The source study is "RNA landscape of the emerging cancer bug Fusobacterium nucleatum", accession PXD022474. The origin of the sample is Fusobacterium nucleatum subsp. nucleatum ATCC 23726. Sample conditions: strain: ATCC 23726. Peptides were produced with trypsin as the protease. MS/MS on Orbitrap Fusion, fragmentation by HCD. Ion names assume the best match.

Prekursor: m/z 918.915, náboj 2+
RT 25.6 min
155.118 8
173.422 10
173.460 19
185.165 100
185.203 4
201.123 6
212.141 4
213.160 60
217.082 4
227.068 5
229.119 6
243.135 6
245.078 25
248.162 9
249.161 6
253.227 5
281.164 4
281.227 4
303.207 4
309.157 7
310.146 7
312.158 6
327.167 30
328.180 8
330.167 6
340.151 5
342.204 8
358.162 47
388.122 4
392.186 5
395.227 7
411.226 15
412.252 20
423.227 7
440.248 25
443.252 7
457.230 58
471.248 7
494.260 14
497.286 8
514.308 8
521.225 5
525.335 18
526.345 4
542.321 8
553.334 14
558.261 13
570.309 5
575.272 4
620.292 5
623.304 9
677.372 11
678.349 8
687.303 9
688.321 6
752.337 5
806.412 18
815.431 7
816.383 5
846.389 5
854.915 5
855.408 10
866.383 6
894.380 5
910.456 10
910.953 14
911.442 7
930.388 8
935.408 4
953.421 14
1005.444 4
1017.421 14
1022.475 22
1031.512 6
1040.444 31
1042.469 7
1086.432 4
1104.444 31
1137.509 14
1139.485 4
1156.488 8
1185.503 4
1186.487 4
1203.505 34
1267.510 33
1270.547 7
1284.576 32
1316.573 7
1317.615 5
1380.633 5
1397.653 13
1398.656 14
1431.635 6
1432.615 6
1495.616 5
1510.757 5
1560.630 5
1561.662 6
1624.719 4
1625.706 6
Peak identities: {"y2": 248.16, "y3": 411.23, "y4": 558.26, "y5": 687.30, "y7": 930.39, "y8": 1017.42, "y9": 1104.44, "y10": 1267.51, "y12": 1495.62, "b2": 213.16, "b3": 342.20, "b4": 457.23, "b5": 570.31, "y4-CH4SO": 494.26, "y5-CH4SO": 623.30, "y8-CH4SO": 953.42, "y9-H2O": 1086.43, "y12-CH4SO": 1431.64, "a2": 185.17, "a5": 542.32, "int. IED-H2O": 340.15, "int. IED": 358.16, "int. IEDI": 471.25, "int. EDIY": 521.23}
Assignment: VIEDIYSSNEEM[Oxidation]YTK (prob. 99%)
Monoisotopic mass: 1835.8135 Da
Matched intensity: 41%
Cleavages seen: 11 of 14
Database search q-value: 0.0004
Protein: ABC transporter, solute-binding protein (potD, D5RAM6)
Observed mass: 1835.815 Da
Order taken from the database: V1-I2, N9-E10, T14-K15